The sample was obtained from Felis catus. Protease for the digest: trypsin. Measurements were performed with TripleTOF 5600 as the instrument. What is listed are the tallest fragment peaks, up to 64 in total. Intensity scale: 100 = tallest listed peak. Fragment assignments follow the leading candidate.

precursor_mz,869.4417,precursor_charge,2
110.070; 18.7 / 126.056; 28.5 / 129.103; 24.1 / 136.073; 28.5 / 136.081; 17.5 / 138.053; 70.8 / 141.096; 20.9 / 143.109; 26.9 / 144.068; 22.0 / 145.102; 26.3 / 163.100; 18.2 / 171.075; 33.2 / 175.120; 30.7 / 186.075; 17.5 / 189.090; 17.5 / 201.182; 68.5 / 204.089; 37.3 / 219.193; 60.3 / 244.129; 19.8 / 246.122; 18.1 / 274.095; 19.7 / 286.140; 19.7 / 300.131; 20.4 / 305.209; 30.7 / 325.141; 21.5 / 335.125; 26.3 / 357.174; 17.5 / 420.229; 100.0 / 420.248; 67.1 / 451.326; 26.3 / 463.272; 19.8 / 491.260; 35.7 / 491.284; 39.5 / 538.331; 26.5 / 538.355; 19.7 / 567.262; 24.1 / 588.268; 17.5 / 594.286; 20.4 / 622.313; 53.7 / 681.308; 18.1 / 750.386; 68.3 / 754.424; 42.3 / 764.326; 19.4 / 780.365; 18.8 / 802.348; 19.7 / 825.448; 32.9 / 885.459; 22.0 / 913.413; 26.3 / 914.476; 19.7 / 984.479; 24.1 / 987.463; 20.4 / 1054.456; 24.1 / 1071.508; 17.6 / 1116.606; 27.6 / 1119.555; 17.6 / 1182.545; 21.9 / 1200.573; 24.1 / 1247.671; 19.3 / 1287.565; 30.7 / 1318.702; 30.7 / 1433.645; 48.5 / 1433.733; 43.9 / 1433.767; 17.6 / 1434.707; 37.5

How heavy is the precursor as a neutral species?
1736.869 Da [(m/z − 1.00728) × 2].

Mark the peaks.
y1 451.326
y2 538.355
y4 754.424
y5 825.448
y7 1116.606
b1 420.248
b2 491.284
b3 622.313
b4 750.386
b6 984.479
b7 1071.508
b8 1200.573
b9 1287.565
b8-H2O 1182.545
Y immonium 136.073

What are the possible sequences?
(+304.21)-DAMQYASESK(+304.21)
Conf.: 90%
Other possibilities: none close

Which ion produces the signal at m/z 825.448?
The peak at m/z 825.448 is assigned to y5, which represents the last 5 residues (ASESK), charge 1+.